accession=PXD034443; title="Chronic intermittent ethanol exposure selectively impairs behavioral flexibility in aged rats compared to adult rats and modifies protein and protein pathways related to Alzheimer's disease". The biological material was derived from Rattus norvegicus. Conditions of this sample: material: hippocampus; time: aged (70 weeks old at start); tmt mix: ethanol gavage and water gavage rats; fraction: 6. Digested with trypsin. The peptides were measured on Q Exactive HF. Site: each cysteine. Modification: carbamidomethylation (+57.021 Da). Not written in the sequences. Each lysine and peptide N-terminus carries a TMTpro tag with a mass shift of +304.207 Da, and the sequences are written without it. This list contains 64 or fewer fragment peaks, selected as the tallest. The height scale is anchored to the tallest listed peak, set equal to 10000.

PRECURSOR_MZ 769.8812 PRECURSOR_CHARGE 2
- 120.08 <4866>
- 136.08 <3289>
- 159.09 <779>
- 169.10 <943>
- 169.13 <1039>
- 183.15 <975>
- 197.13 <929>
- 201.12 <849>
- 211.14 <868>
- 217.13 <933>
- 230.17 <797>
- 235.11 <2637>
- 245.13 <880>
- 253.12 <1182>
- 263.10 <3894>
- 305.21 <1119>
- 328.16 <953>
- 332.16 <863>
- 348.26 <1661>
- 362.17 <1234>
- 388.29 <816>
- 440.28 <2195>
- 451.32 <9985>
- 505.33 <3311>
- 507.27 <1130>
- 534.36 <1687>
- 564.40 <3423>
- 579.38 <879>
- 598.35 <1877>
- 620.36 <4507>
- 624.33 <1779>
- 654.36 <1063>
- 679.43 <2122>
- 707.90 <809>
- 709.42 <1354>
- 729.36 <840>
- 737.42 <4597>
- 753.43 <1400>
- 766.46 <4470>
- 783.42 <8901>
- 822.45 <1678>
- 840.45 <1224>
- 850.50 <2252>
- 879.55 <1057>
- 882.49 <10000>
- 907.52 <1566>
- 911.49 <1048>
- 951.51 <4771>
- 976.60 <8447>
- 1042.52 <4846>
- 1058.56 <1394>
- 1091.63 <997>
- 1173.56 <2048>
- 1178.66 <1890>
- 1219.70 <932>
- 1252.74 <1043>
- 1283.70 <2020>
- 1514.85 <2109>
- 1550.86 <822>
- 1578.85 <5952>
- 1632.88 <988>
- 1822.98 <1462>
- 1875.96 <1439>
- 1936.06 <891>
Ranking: {"SDIYVCMISF": "99%"}
Modifications: only the fixed ones
Precursor mass error: -0.2 ppm
Intensity explained: 31%
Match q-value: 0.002
Protein match: Rab GDP dissociation inhibitor beta (Gdi2, P50399)
Position in protein: 330-339
Specificity: one end was not made by the enzyme
Explained peaks: 253.12: y2+, 507.27: b2+, 620.36: b3+, 783.42: b4+, 882.49: b5+, 1042.52: b6+, 1173.56: b7+, 235.11: y2-H2O+, 332.16: int MIS, 120.08: Imm-F, 136.08: Imm-Y, 305.21: whole tag